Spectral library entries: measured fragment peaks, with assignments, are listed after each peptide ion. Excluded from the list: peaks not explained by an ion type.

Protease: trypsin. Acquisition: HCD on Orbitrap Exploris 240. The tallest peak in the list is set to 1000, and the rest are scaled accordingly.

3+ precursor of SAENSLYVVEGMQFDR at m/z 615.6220
101.071 119 Imm-Q
102.055 265 Imm-E
104.053 160 Imm-M
120.081 1000 Imm-F
131.082 198 a2
136.076 388 Imm-Y
159.077 148 b2
171.150 76 internal-VV-CO
175.119 364 y1
199.144 62 internal-VV
201.124 257 internal-SL
229.118 176 internal-VE
286.141 57 internal-VEG
290.147 65 y2
437.215 270 y3
489.194 73 b5
548.247 84 y4-NH3
565.274 269 y4
584.266 98 b6-H2O
585.257 71 b6-NH3
602.279 127 b6
696.312 158 y5
747.333 115 b7-H2O
748.319 155 b7-NH3
753.336 970 y6
765.342 189 b7
846.401 71 b8-H2O
847.389 93 b8-NH3
882.378 841 y7
981.446 378 y8
1080.515 97 y9
Reliability: 0.99

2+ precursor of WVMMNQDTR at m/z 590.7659
101.071 85 Imm-Q
104.053 47 Imm-M
158.093 60 y1-NH3
159.092 258 Imm-W
175.119 190 y1
258.160 644 a2
276.167 308 y2
286.155 229 b2
417.197 42 b3
633.296 166 y5
764.336 253 y6
878.352 51 y7-NH3
895.377 1000 y7
994.444 171 y8
Reliability: 0.99

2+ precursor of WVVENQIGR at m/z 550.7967
101.071 151 Imm-Q
102.055 79 Imm-E
159.092 254 Imm-W
175.119 324 y1
232.140 82 y2
258.160 582 a2
286.155 196 b2
514.263 107 b4
541.795 131 prec-H2O²⁺
587.326 175 y5
716.368 333 y6
815.437 1000 y7
869.449 131 b7
914.507 225 y8
Reliability: 0.99